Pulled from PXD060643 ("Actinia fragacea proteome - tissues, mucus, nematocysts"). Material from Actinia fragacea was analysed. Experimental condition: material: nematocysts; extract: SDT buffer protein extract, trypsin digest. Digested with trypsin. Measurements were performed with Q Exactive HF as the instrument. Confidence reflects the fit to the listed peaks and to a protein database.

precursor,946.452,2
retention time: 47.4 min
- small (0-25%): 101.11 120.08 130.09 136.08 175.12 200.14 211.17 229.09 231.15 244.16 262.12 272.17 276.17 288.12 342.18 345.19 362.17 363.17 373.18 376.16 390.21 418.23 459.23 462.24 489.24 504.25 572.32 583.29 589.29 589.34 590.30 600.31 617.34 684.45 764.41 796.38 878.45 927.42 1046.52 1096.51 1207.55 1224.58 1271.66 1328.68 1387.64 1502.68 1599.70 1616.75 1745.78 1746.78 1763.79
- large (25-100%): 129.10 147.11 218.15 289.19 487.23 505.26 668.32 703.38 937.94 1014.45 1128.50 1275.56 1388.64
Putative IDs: none found
Observed mass: 1890.889 Da